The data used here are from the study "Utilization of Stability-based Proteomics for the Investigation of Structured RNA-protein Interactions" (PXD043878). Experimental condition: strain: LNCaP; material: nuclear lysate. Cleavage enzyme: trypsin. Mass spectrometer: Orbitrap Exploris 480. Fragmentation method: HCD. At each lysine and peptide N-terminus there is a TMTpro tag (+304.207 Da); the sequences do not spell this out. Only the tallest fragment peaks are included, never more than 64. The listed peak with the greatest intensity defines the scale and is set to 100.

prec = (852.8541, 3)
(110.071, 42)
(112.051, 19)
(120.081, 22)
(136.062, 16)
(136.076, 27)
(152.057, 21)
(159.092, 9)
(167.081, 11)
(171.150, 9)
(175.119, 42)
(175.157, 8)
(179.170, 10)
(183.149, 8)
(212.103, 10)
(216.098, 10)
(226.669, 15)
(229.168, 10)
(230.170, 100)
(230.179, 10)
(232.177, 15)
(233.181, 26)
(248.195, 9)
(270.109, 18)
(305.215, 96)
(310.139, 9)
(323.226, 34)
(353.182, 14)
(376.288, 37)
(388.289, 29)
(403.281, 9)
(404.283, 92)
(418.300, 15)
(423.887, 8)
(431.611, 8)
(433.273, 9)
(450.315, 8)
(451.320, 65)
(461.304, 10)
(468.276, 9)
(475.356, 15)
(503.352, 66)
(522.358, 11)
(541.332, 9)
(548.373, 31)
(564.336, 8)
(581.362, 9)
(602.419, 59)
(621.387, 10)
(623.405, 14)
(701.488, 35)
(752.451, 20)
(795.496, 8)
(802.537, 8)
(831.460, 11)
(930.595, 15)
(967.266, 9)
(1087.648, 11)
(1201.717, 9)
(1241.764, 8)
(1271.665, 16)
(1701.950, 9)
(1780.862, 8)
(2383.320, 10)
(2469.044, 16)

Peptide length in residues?
Length: 17 residues.

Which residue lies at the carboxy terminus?
Lysine (K)

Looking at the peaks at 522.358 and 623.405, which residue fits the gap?
They sit 101.047 apart, and that matches threonine (T) (residue mass 101.048).

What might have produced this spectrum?
#1 VVVVTGANTGIGKETAK	firm

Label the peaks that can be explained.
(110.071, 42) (unknown)
(112.051, 19) (unknown)
(120.081, 22) (unknown)
(136.062, 16) (unknown)
(136.076, 27) (unknown)
(152.057, 21) (unknown)
(159.092, 9) (unknown)
(167.081, 11) (unknown)
(171.150, 9) (unknown)
(175.119, 42) (unknown)
(175.157, 8) (unknown)
(179.170, 10) (unknown)
(183.149, 8) (unknown)
(212.103, 10) (unknown)
(216.098, 10) (unknown)
(226.669, 15) (unknown)
(229.168, 10) (unknown)
(230.170, 100) (unknown)
(230.179, 10) (unknown)
(232.177, 15) (unknown)
(233.181, 26) (unknown)
(248.195, 9) (unknown)
(270.109, 18) (unknown)
(305.215, 96) (tag ion)
(310.139, 9) (unknown)
(323.226, 34) (unknown)
(353.182, 14) (unknown)
(376.288, 37) (a1)
(388.289, 29) (unknown)
(403.281, 9) (unknown)
(404.283, 92) (b1)
(418.300, 15) (unknown)
(423.887, 8) (unknown)
(431.611, 8) (unknown)
(433.273, 9) (unknown)
(450.315, 8) (unknown)
(451.320, 65) (y1)
(461.304, 10) (unknown)
(468.276, 9) (unknown)
(475.356, 15) (a2)
(503.352, 66) (b2)
(522.358, 11) (y2)
(541.332, 9) (unknown)
(548.373, 31) (unknown)
(564.336, 8) (unknown)
(581.362, 9) (unknown)
(602.419, 59) (b3)
(621.387, 10) (y6++)
(623.405, 14) (y3)
(701.488, 35) (b4)
(752.451, 20) (y4)
(795.496, 8) (unknown)
(802.537, 8) (b5)
(831.460, 11) (unknown)
(930.595, 15) (b7)
(967.266, 9) (unknown)
(1087.648, 11) (unknown)
(1201.717, 9) (unknown)
(1241.764, 8) (y6)
(1271.665, 16) (unknown)
(1701.950, 9) (unknown)
(1780.862, 8) (unknown)
(2383.320, 10) (unknown)
(2469.044, 16) (unknown)

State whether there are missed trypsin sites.
It contains 1, located after K13.